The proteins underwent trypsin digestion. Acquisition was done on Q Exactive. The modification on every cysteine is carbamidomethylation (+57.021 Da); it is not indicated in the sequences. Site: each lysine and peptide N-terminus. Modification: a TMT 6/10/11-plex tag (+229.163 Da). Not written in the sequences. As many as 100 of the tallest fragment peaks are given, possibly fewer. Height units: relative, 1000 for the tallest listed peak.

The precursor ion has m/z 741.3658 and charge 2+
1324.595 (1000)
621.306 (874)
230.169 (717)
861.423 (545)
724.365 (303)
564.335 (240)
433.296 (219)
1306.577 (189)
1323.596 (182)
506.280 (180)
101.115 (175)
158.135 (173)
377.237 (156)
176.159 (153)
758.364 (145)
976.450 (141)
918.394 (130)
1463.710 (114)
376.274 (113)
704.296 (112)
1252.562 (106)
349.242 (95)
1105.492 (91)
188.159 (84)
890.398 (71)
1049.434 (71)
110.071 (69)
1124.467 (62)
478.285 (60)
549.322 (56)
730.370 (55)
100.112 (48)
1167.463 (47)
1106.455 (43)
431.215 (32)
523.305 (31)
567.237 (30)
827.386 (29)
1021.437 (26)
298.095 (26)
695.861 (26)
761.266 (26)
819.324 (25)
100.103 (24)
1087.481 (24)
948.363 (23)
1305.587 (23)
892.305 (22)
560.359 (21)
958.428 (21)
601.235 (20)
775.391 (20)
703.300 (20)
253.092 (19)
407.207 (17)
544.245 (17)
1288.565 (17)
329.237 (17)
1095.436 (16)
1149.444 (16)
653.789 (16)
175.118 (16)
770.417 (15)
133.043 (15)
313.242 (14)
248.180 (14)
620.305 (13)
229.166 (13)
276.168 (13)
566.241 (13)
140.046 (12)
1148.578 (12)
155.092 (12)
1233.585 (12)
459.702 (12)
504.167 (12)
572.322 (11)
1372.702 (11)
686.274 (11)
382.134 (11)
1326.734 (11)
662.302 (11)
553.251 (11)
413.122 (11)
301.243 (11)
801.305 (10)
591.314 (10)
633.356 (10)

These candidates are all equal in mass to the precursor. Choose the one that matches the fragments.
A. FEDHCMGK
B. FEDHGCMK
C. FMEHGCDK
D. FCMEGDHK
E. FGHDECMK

Candidate A. Matched b and y ions by option: 17 for A, 12 for B, 5 for C, 5 for D and 5 for E.

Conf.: very strong
Annotated peaks:
y1	376.274
y2	433.296
y3	564.335
y4	724.365
y5	861.423
y5++	431.215
y6	976.450
y7	1105.492
y7++	553.251
b1	377.237
b2	506.280
b3	621.306
b4	758.364
b5	918.394
b5++	459.702
b6	1049.434
b7	1106.455
y7-H2O	1087.481
y7-H2O++	544.245
a1	349.242
a2	478.285
a4	730.370
a5	890.398
a6	1021.437
internal DH	253.092
internal HC	298.095
internal EDH	382.134
internal DHC	413.122
immonium H	110.071
immonium C(cam)	133.043
cleaved tag	230.169